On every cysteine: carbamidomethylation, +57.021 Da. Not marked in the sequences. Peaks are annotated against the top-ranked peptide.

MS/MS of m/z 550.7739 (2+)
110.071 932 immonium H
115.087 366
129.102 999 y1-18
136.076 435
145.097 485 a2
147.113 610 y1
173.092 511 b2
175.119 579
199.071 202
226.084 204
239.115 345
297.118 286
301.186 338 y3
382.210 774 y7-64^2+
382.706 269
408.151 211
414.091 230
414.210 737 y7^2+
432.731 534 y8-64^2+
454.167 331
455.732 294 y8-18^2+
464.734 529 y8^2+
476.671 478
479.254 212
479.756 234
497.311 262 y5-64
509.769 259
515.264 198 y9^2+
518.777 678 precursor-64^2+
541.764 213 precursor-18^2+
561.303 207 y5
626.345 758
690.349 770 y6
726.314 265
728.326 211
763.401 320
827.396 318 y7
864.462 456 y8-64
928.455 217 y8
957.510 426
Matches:
#1 ATTHEIM(ox)GPK (prob. 99%)
Modified residues: oxidation on M7
Elemental formula: C46H77N13O16S
Monoisotopic mass: 1099.5332 Da
From protein: Phosphatidylinositol-binding clathrin assembly protein (PICALM, Q13492)
Location: 29-38
Observed mass: 1099.533 Da

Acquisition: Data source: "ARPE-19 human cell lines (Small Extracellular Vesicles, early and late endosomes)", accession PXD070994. The sample analysed here came from Homo sapiens. The sample: strain: ARPE-19; material: late endosomes; genotype: wild type. enzyme=trypsin. The instrument in this experiment was Q Exactive HF.